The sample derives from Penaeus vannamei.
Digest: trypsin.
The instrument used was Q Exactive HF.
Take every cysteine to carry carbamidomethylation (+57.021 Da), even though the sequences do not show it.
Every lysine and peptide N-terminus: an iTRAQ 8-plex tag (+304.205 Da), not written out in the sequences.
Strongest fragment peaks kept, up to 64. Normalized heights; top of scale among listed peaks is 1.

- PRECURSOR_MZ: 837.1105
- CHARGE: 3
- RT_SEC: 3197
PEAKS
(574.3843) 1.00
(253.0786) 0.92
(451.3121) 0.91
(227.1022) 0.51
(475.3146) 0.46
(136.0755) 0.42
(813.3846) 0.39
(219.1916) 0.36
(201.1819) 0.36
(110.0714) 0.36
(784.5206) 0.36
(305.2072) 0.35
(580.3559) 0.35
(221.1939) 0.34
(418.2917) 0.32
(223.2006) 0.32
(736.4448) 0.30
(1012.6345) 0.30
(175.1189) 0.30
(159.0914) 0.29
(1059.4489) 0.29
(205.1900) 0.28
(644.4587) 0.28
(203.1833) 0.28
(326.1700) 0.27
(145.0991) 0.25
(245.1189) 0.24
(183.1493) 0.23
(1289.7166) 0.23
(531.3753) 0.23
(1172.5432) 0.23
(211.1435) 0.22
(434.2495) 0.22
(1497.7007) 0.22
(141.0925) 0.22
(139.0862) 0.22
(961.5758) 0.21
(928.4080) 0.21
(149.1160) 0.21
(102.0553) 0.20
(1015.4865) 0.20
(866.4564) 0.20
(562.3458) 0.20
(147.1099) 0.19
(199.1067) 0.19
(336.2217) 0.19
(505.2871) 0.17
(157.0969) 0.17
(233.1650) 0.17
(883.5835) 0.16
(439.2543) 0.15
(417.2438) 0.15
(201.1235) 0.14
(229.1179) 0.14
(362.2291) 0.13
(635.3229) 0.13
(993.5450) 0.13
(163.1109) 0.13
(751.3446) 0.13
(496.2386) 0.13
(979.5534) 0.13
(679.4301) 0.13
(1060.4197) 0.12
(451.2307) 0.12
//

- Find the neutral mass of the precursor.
  2508.310 Da [(m/z − 1.00728) × 3].

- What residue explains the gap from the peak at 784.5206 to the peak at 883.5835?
  The peaks are 99.0629 apart, matching valine (V) with residue mass 99.0684.

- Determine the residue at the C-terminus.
  Arginine, i.e. R.

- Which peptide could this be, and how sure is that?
  GLVPIVEPEVLMDGSHDLER [0.99]

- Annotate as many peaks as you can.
  y1 175.1189 | y3 417.2438 | y7 813.3846 | y8 928.4080 | y9 1059.4489 | y10 1172.5432 | y13 1497.7007 | b1 362.2291 | b2 475.3146 | b3 574.3843 | b5 784.5206 | b6 883.5835 | b7 1012.6345 | y5-H2O++ 326.1700 | internal-PIVE 439.2543 | E immonium 102.0553 | H immonium 110.0714

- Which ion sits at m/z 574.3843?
  What appears at m/z 574.3843 is b3, namely the first 3 residues (GLV), charge 1+.